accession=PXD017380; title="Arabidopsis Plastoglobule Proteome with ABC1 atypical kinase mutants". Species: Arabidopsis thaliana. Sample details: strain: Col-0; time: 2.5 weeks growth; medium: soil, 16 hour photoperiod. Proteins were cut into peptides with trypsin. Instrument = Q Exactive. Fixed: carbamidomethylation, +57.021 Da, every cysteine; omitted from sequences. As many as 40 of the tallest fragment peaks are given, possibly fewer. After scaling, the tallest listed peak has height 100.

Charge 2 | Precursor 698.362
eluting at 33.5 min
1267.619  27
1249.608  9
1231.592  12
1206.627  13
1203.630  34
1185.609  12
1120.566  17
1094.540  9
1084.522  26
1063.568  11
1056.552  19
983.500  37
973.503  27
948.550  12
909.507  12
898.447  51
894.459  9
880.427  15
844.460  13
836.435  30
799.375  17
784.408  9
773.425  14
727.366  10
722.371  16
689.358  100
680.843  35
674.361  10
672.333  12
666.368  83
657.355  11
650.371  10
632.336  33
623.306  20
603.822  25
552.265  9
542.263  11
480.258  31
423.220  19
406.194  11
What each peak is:
y3 423.220
y4 552.265
y5 623.306
y6 722.371
y8 948.550
y9 1063.568
y11 1267.619
b6 674.361
b7 773.425
b8 844.460
b9 973.503
b10 1120.566
b11 1249.608
y3-17 406.194
y11-64 1203.630
b9-64 909.507
b11-64 1185.609
b11-18 1231.592
prec-64^2 666.368
prec-18^2 689.358
Call: KGM[Oxidation]DLLVAEFEK
Conf.: firm, 99%
Lower-ranked matches: -
Calculated mass: 1394.7116 Da; Matched intensity: 53%; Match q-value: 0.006; Neutral mass: 1394.709 Da; Order taken from the database: G2-M3